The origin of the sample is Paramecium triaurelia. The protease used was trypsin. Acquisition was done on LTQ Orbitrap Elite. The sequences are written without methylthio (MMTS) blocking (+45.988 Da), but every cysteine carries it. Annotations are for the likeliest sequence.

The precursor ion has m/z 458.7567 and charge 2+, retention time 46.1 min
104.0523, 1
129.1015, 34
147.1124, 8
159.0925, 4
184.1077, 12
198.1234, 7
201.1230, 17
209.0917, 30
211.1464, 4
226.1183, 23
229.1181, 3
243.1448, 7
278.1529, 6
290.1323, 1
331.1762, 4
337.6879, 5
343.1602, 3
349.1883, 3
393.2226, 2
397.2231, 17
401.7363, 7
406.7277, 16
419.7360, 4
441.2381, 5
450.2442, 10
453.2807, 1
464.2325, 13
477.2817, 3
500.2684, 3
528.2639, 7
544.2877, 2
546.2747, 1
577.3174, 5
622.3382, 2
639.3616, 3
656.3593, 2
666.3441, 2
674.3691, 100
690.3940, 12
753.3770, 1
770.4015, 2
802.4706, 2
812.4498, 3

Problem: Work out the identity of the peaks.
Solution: y1 +K at 147.1124, y2 +M at 278.1529, y3 +W at 464.2325, y4 +L at 577.3174, y5 +P at 674.3691, y5^2 at 337.6879, y6 +K at 802.4706, y6^2 at 401.7363, b2 +NK at 243.1448, b4 +PL at 453.2807, b5 +W at 639.3616, b6 +M at 770.4015, y1-H2O at 129.1015, y6-NH3^2 at 393.2226, b2-NH3 at 226.1183, b5-NH3 at 622.3382, b6-NH3 at 753.3770, prec-NH3^2 at 450.2442, internal-PLW at 397.2231, internal-PLWM at 528.2639, M immonium at 104.0523, W immonium at 159.0925

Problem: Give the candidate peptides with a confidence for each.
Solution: NKPLWMK, high

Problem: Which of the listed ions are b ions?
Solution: b2, b4, b5 and b6.

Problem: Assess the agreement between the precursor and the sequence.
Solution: Compared with the calculated m/z (458.7573), the error amounts to -1.3 ppm.

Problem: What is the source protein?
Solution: Histidine kinase/HSP90-like ATPase domain-containing protein (POCTA_138.1.T0230172, A0A8S1TE30, Paramecium octaurelia), residues 270 to 276 (other genes whose proteins hold it: 10).